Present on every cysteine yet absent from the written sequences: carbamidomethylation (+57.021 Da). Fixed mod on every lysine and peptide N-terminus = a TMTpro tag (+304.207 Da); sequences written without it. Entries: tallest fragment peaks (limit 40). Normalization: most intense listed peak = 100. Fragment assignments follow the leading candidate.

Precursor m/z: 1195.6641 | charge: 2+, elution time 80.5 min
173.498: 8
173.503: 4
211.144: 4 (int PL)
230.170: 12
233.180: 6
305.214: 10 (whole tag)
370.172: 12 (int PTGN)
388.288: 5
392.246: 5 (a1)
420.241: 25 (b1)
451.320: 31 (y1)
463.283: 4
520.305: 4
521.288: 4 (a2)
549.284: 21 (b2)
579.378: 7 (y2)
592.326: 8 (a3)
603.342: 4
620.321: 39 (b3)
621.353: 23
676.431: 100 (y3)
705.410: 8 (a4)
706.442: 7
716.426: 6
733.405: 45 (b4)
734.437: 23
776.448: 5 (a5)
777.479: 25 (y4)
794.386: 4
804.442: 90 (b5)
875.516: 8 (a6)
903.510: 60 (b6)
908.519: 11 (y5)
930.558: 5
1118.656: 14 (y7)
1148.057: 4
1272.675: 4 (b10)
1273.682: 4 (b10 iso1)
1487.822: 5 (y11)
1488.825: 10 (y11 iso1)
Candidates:
1. DEALAVPTGNPLMTPQK (99%)
Modified residues: only the fixed ones | Molecular formula: C93[13C]14H178N22[15N]4O32S | Calculated mass: 2389.3172 Da | Explained intensity: 82% | Backbone bonds with an ion: 12 of 16 | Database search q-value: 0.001 | Protein's organism: Rattus norvegicus | Neutral mass: 2389.314 Da | Stretches of unproven order: P7-N10, P11-L12

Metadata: Sample source (organism): Rattus norvegicus. Recorded for this sample: material: whole brain. Digestion enzyme: trypsin. The instrument was Orbitrap Fusion, and the fragmentation method was HCD.